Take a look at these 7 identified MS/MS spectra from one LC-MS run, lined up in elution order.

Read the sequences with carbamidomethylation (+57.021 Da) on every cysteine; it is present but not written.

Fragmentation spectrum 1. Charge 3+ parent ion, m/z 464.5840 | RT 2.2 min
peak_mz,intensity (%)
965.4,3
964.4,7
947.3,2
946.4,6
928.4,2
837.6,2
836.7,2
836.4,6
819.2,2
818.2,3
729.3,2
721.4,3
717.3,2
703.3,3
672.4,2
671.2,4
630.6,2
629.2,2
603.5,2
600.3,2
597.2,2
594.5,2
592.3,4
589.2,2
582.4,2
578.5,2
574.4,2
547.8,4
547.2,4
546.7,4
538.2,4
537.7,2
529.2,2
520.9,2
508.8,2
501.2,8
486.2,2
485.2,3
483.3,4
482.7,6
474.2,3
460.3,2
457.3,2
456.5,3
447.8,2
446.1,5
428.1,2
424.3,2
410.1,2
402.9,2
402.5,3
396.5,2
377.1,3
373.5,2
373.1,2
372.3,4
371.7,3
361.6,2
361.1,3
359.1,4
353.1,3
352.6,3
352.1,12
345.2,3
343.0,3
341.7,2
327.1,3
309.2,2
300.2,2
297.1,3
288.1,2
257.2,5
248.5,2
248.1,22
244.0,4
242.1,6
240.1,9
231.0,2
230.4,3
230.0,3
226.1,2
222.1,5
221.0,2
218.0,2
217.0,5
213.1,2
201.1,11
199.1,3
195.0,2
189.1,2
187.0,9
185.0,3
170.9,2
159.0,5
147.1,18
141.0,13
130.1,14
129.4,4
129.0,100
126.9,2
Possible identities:
#1 ADLKKDEKSETK (prob. 99%)
Modifications: none; Molecular formula: C58H102N16O23; Mass error: -0.1 ppm; Explained intensity: 47%; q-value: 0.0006; From protein: Translocation protein SEC62 (SEC62, Q99442)
Peak labels: 129.0 y1-H2O; 147.1 y1; 159.0 a2; 187.0 b2; 248.1 y2; 352.1 y6-H2O++; 361.1 y6++; 377.1 y3; 428.1 b4; 446.1 y4-H2O; 482.7 y8++; 546.7 y9++; 592.3 y5; 671.2 b6; 672.4 b6 iso1; 721.4 y6; 836.4 y7; 928.4 b8; 964.4 y8; 965.4 y8 iso1

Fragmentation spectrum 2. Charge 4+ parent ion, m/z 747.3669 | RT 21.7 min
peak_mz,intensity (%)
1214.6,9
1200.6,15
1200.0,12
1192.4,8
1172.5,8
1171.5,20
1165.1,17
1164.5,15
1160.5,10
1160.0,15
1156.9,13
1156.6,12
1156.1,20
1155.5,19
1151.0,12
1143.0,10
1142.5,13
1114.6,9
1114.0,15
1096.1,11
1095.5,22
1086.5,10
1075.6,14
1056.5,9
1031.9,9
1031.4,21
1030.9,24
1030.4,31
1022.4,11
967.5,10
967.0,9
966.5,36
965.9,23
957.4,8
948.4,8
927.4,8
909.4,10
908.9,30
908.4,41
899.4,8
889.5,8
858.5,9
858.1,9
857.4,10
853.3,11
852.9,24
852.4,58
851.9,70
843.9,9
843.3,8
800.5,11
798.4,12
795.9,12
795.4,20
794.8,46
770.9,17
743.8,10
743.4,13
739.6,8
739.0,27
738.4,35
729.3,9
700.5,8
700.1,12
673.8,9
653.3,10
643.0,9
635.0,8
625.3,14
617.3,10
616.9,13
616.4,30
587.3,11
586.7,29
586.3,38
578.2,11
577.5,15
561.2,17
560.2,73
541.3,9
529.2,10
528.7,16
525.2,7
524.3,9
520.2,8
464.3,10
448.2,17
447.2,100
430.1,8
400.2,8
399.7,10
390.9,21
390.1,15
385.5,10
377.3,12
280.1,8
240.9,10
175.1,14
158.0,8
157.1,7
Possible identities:
#1 KRQQQEEEDLNLEDRGEETVLGGGTR (prob. 99%)
Modifications: none; Molecular formula: C120H200N40O49; Mass error: -0.1 ppm; Explained intensity: 42%; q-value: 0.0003; From protein: G patch domain-containing protein 4 (GPATCH4, Q5T3I0)
Peak labels: 157.1 y1-H2O; 175.1 y1; 390.1 y4; 399.7 b6++; 447.2 y5; 448.2 y5 iso1; 464.3 b7++; 528.7 b8++; 541.3 b4; 560.2 y6; 561.2 y6 iso1; 586.3 b9++ or b14+++; 643.0 b10++; 673.8 y13++; 700.1 b11++ or b17+++; 738.4 y14++; 794.8 y15++; 798.4 b6; 851.9 y16++; 889.5 y9; 908.4 y17++; 927.4 b7; 965.9 y18++; 1030.4 y19++; 1056.5 b8; 1075.6 y11; 1114.0 b18++; 1164.5 b19++; 1171.5 b9; 1172.5 b9 iso1

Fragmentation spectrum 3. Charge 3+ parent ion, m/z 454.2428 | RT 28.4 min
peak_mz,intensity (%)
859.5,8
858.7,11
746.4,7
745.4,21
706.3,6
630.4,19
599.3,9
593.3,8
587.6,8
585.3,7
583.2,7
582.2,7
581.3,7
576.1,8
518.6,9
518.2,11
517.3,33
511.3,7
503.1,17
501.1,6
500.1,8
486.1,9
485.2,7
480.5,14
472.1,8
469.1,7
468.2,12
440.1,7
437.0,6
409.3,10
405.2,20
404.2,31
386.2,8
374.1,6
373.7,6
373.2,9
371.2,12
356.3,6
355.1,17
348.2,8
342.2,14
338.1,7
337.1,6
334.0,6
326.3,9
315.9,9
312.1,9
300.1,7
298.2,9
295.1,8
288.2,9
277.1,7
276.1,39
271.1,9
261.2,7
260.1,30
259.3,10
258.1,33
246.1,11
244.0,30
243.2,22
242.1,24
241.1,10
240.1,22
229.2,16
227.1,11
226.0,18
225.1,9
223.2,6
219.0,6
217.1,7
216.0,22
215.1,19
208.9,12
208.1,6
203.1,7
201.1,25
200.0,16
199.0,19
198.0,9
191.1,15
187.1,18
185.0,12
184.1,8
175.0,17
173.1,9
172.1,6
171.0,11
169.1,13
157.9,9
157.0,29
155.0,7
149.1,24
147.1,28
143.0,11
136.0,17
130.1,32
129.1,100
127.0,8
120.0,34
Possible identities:
#1 MQNELDILKEK (prob. 90%)
Modifications: none; Molecular formula: C58H101N15O20S; Mass error: -0.2 ppm; Explained intensity: 30%
Peak labels: 129.1 y1-H2O; 147.1 y1; 242.1 b2-H2O; 258.1 y2-H2O; 260.1 b2; 276.1 y2; 315.9 y5++; 373.2 y6++; 386.2 y3-H2O; 404.2 y3; 503.1 b4; 517.3 y4; 518.2 y4 iso1; 630.4 y5; 745.4 y6; 746.4 y6 iso1

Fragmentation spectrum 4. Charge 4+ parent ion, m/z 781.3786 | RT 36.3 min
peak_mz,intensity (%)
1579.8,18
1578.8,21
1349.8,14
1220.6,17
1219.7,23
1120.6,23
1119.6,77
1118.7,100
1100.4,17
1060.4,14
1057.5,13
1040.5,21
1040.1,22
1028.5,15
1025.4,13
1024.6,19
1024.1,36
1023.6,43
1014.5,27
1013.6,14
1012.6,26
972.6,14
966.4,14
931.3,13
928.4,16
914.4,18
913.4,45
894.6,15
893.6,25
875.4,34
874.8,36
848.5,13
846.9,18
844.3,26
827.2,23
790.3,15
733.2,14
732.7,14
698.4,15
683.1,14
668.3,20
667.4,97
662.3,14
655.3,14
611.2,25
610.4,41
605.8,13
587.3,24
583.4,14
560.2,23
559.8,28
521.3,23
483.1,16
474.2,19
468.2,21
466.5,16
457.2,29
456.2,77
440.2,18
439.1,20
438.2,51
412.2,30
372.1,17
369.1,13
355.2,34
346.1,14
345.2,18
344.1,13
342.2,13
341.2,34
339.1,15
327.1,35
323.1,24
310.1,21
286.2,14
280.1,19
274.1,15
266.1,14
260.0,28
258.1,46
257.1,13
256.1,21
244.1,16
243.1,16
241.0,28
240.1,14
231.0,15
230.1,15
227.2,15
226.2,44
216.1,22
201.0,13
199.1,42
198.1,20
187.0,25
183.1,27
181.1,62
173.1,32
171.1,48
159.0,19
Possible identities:
#1 EAGTDMQESQPTVGLDDETPQLLGPTHKK (prob. 99%)
Modifications: none; Molecular formula: C131H212N36O50S; Mass error: -0.7 ppm; Explained intensity: 36%; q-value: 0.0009; From protein: Transcription termination factor 1 (TTF1, Q15361)
Peak labels: 173.1 a2; 183.1 b2-H2O; 201.0 b2; 230.1 a3; 240.1 b3-H2O; 258.1 b3; 412.2 y3; 456.2 b5-H2O; 457.2 b5-H2O iso1; 474.2 b5; 559.8 y10++; 610.4 y5; 667.4 y6; 668.3 y6 iso1; 683.1 y19+++; 874.8 y16++; 893.6 y8; 894.6 y8 iso1; 931.3 b9-H2O; 1023.6 y19++; 1118.7 y10; 1119.6 y10 iso1; 1219.7 y11; 1220.6 y11 iso1; 1578.8 y14; 1579.8 y14 iso1

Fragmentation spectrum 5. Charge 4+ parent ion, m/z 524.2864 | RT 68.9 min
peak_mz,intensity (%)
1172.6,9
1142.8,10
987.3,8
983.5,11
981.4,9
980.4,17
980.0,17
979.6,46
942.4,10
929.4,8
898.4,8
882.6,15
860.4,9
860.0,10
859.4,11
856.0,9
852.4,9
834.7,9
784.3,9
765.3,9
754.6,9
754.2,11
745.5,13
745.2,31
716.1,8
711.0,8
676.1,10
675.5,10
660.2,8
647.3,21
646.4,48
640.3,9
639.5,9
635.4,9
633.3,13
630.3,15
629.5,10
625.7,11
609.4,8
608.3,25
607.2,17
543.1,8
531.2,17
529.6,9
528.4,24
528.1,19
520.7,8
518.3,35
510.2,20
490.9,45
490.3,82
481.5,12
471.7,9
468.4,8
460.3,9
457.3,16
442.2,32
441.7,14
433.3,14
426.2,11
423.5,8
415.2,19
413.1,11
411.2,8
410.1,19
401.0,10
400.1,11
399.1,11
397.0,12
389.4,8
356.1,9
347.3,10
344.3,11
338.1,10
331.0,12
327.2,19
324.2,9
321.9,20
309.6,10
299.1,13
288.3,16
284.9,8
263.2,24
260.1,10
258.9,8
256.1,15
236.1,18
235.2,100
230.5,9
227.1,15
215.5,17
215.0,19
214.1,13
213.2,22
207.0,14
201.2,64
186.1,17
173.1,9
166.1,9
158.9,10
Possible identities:
#1 FDLGLEDVLIPHVDAGKGAK (prob. 99%)
Modifications: none; Molecular formula: C95H152N24O29; Mass error: +0.4 ppm; Explained intensity: 34%; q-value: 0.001; From protein: Mannosyl-oligosaccharide 1,2-alpha-mannosidase IB (MAN1A2, O60476)
Peak labels: 201.2 y2-NH3; 235.2 a2; 263.2 b2; 433.3 b4; 442.2 y9++ or y5-H2O; 460.3 y5; 490.3 y10++; 531.2 y6; 607.2 b11++; 646.4 y7; 647.3 y7 iso1; 675.5 b6 or b12++; 745.2 y8; 860.0 y17++; 882.6 y9; 979.6 y10

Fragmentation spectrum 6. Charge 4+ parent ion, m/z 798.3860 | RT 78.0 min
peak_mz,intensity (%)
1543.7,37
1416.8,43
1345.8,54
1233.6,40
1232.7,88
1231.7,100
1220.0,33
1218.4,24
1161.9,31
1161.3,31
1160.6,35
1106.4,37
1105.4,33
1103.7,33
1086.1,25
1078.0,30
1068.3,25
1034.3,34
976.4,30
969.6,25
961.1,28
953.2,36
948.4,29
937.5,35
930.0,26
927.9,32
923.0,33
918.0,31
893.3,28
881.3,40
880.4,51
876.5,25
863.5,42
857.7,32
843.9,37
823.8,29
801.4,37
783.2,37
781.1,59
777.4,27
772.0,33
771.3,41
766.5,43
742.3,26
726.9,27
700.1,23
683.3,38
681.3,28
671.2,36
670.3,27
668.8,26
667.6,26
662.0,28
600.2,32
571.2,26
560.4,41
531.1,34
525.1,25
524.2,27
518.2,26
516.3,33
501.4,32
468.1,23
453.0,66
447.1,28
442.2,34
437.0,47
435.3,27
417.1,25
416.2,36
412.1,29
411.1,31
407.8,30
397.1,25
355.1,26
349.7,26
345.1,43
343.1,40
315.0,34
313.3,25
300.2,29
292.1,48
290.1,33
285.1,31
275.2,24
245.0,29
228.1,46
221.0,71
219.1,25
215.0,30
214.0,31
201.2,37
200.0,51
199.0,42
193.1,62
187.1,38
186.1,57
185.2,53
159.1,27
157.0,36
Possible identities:
#1 GYAFCEYVDINVTDQAIAGLNGMQLGDKK (prob. 99%)
Modifications: only the fixed ones; Molecular formula: C139H216N36O46S2; Mass error: +1.2 ppm; Explained intensity: 23%; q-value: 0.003; From protein: Splicing factor U2AF 65 kDa subunit (U2AF2, P26368)
Peak labels: 193.1 a2; 221.0 b2; 275.2 y2; 292.1 b3; 300.2 b5++; 447.1 y4; 560.4 y5; 571.2 a5; 670.3 y6-H2O; 876.5 y8; 880.4 y17++; 930.0 y18++; 1103.7 y10; 1105.4 b9; 1160.6 y11; 1218.4 b10; 1231.7 y12; 1232.7 y12 iso1; 1543.7 y15

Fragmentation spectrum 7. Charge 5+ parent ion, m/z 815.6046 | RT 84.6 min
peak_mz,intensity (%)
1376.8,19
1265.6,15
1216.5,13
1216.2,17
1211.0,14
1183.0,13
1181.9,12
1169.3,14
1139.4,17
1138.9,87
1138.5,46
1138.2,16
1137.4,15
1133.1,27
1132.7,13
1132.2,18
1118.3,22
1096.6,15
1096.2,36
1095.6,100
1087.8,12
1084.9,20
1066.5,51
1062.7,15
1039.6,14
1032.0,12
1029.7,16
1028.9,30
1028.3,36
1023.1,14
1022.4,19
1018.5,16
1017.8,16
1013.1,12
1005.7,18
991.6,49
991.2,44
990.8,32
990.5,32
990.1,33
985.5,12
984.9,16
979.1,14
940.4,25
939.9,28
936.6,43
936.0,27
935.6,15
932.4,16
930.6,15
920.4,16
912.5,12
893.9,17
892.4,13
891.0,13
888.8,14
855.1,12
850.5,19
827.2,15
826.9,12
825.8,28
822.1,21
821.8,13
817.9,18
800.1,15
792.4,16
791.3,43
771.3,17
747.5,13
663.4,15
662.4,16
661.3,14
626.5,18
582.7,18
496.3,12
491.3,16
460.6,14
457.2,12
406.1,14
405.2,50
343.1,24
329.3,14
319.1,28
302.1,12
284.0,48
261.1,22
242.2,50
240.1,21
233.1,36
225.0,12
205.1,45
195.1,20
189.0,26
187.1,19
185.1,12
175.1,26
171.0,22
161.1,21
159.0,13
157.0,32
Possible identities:
#1 STLQTMESDIYTEVRELVSLKQEQQAFKEAADTER (prob. 99%)
Modifications: none; Molecular formula: C173H281N47O64S; Mass error: -0.8 ppm; Explained intensity: 21%; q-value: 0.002; From protein: Cytoskeleton-associated protein 4 (CKAP4, Q07065)
Peak labels: 157.0 y1-H2O; 161.1 a2; 171.0 b2-H2O; 175.1 y1; 189.0 b2; 302.1 b3; 405.2 y3; 406.1 y3 iso1; 662.4 y6 or b6; 791.3 y7 or b7; 990.1 y17++; 1039.6 y18++ or b18-H2O++; 1066.5 y9; 1096.2 y19++; 1137.4 y10; 1138.5 y29+++ or b29+++; 1265.6 y11

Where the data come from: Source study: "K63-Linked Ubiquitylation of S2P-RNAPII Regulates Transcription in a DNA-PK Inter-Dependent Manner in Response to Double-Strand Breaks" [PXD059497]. Taxon: Homo sapiens. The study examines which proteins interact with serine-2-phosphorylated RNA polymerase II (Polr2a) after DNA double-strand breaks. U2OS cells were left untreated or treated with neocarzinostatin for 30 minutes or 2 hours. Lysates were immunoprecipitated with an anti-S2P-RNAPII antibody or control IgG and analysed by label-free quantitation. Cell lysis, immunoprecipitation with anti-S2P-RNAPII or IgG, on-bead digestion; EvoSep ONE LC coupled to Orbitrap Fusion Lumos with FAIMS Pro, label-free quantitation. The sample: strain: U2OS; material: cell lysate immunoprecipitate; treatment: neocarzinostatin; time: 2 h; antibody: control IgG; extract: immunoprecipitation, on-bead digestion. Peptides were produced with trypsin as the protease. Run on Orbitrap Fusion Lumos, fragmented with HCD. Fragment m/z values are accurate only to about 0.5.